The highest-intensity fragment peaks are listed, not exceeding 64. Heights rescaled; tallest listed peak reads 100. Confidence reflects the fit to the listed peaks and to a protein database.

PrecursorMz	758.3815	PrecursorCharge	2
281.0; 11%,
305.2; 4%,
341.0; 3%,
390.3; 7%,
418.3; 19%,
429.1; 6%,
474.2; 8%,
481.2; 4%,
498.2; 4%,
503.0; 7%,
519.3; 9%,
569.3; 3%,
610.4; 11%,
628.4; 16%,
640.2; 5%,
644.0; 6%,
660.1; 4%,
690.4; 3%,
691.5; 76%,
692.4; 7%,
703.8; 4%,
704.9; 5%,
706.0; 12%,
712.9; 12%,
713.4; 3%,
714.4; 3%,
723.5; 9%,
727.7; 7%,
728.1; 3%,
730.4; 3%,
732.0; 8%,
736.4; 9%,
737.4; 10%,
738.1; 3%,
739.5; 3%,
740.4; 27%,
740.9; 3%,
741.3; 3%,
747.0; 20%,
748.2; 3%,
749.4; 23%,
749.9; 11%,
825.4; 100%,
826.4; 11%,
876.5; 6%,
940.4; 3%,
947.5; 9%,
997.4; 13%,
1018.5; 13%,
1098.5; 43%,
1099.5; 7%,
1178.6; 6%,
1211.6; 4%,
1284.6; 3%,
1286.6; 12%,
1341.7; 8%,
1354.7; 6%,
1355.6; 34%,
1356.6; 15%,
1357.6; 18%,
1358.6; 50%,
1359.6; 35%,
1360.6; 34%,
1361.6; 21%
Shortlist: {"[TMTpro]-LTGDGQAAC[Carbamidomethyl]YR": "99%"}
Precursor error: +0.8 ppm
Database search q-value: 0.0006
Precursor neutral mass: 1514.748 Da
Termini: one end was not made by the enzyme
Order not shown by the fragments: G5-Q6
Marked peaks:
281.0; 11% [?],
305.2; 4% [?],
341.0; 3% [?],
390.3; 7% [a1],
418.3; 19% [b1],
429.1; 6% [?],
474.2; 8% [?],
481.2; 4% [y3-NH3],
498.2; 4% [y3],
503.0; 7% [?],
519.3; 9% [b2],
569.3; 3% [y4],
610.4; 11% [?],
628.4; 16% [?],
640.2; 5% [y5],
644.0; 6% [?],
660.1; 4% [?],
690.4; 3% [?],
691.5; 76% [b4],
692.4; 7% [b4 isotope],
703.8; 4% [?],
704.9; 5% [?],
706.0; 12% [?],
712.9; 12% [?],
713.4; 3% [?],
714.4; 3% [?],
723.5; 9% [?],
727.7; 7% [?],
728.1; 3% [?],
730.4; 3% [b5-H2O],
732.0; 8% [?],
736.4; 9% [?],
737.4; 10% [?],
738.1; 3% [?],
739.5; 3% [?],
740.4; 27% [?],
740.9; 3% [?],
741.3; 3% [?],
747.0; 20% [?],
748.2; 3% [?],
749.4; 23% [p-H2O 2+],
749.9; 11% [?],
825.4; 100% [y7],
826.4; 11% [y7 isotope],
876.5; 6% [b6],
940.4; 3% [y8],
947.5; 9% [b7],
997.4; 13% [y9],
1018.5; 13% [b8],
1098.5; 43% [y10],
1099.5; 7% [y10 isotope],
1178.6; 6% [b9],
1211.6; 4% [?],
1284.6; 3% [?],
1286.6; 12% [?],
1341.7; 8% [b10],
1354.7; 6% [?],
1355.6; 34% [?],
1356.6; 15% [?],
1357.6; 18% [?],
1358.6; 50% [?],
1359.6; 35% [?],
1360.6; 34% [?],
1361.6; 21% [?]

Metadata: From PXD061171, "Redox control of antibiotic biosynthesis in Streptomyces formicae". Source organism: Streptomyces formicae. The sample: material: whole-cell biomass; medium: SFM agar; time: 5 days growth. Peptides were generated by digestion with trypsin. Acquisition: CID on Orbitrap Eclipse. Fragment masses are of low resolution, good to about 0.5 m/z.